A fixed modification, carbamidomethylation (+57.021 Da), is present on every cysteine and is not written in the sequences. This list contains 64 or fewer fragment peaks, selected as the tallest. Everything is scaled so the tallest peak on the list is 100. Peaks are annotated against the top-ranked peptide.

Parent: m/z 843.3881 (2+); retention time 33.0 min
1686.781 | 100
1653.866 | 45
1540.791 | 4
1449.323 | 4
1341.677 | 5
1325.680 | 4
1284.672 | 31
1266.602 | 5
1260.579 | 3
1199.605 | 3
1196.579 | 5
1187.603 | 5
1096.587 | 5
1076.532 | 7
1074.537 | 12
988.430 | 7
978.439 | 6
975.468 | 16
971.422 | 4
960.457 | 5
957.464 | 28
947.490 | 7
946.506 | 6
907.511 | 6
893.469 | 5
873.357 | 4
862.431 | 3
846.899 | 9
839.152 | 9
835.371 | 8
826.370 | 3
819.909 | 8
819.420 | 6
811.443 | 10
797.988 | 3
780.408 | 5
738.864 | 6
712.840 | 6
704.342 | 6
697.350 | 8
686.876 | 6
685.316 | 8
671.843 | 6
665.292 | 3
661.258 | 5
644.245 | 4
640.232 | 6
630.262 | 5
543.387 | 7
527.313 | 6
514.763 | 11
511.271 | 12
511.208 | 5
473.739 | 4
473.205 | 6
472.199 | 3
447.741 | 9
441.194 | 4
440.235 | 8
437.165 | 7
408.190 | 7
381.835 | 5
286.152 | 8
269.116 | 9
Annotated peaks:
  957.464 y7
  511.271 y4
  514.763 y8^2+
  286.152 y2-NH3
  440.235 y3
  697.350 y5
  712.840 y12-H2O^2+
  893.469 y7-CH4SO
  1196.579 y10-H2O
  511.208 b5-H2O
  971.422 b9-H2O
  665.292 y11^2+
  472.199 b4
Leading candidate: ENIDGEALM[+15.9949]WAHQR
Posterior probability: 99%
Formula: C71H108N22O24S; Calculated monoisotopic mass: 1684.7628 Da; Intensity explained: 18%; Bonds covered: 7 of 13; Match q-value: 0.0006; From protein: Cobaltochelatase subunit CobT (CCNA_00708, A0A0H3C7M1); Position in protein: 507-520; Precursor neutral mass: 1684.762 Da; Residues whose order the peaks leave open: E1-I3, G5-E6, L8-M9, H12-R14

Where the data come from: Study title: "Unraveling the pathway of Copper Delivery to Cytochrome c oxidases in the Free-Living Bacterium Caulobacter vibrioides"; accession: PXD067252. The origin of the sample is Caulobacter vibrioides NA1000. Conditions of this sample: strain: NA1000; material: whole cells. Cleavage enzyme: trypsin. Acquired on timsTOF Pro.